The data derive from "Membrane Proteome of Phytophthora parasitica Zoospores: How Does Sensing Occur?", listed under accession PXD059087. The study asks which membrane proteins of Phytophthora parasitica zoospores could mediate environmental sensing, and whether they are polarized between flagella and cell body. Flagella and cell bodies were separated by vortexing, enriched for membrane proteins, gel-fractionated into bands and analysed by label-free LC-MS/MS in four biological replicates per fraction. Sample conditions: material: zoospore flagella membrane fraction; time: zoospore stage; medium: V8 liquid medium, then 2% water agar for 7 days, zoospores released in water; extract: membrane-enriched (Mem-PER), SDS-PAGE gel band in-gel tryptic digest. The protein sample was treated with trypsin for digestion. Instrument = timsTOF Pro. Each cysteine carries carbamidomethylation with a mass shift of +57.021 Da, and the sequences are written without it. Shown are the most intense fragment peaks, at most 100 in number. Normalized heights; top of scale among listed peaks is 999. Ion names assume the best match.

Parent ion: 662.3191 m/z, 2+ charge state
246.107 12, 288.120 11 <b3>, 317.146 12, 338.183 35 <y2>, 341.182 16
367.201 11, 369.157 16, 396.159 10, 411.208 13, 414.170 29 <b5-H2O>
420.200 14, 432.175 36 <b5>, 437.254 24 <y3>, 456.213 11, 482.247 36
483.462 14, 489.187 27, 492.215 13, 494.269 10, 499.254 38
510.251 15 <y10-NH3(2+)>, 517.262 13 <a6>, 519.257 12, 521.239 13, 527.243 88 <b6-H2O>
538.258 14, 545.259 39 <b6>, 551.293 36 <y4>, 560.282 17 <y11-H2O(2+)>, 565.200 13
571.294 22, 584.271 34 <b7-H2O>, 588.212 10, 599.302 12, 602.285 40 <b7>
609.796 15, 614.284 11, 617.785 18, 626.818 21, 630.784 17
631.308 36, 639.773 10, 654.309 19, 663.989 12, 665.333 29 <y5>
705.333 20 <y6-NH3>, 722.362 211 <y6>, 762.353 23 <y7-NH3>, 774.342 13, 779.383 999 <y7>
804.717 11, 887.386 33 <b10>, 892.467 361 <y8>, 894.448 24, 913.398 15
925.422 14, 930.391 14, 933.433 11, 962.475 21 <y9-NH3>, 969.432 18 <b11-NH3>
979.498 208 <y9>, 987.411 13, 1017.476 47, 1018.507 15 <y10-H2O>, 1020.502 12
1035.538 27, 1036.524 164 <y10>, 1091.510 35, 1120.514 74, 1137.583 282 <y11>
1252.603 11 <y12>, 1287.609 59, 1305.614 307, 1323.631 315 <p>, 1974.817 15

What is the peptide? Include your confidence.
{"ADTGSLGGNNVYR": "very high, 99%"}

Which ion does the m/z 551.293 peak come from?
It is y4 at m/z 551.293: the last 4 residues (NVYR), charge 1+.

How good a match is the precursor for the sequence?
The m/z should be 662.3180 in theory, so the error is +1.6 ppm.

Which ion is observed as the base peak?
m/z 779.383 represents y7, namely the last 7 residues (GGNNVYR), charge 1+.

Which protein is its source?
MARVEL domain-containing protein (L914_10627, W2N8Q4), residues 298 to 310; it is shared, with other genes numbering 2.